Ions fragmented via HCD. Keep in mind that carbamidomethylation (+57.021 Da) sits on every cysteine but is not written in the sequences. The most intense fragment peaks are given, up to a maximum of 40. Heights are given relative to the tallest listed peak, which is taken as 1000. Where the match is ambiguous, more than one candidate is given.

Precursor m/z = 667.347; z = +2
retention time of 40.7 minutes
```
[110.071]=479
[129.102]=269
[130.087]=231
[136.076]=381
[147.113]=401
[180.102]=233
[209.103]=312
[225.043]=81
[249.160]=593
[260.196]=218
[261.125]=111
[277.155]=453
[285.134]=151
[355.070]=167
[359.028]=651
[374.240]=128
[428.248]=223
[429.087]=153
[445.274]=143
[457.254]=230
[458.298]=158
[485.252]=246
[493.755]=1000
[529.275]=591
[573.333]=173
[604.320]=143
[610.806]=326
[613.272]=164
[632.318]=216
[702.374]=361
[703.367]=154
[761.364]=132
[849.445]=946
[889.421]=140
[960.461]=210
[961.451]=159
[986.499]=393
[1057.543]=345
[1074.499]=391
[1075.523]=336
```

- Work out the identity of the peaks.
  147.113 [y_1]; 260.196 [y_2]; 374.240 [y_3]; 445.274 [y_4]; 573.333 [y_5]; 702.374 [y_6]; 849.445 [y_7]; 986.499 [y_8]; 493.755 [y_8++]; 1057.543 [y_9]; 529.275 [y_9++]; 610.806 [y_10++]; 277.155 [b_2]; 485.252 [b_4]; 632.318 [b_5]; 761.364 [b_6]; 889.421 [b_7]; 960.461 [b_8]; 1074.499 [b_9]; 129.102 [y_1-H2O]; 130.087 [y_1-NH3]; 428.248 [y_4-NH3]; 249.160 [a_2]; 457.254 [a_4]; 604.320 [a_5]; 209.103 [AH internal]; 285.134 [HF internal]; 110.071 [imm H]; 136.076 [imm Y]

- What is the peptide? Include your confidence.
  * LYAHFEQANIK [99%]

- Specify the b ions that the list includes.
  b2, b4, b5, b6, b7, b8 and b9.

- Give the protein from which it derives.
  Nucleoporin p54 (NUP54, Q7Z3B4), residues 261 to 271.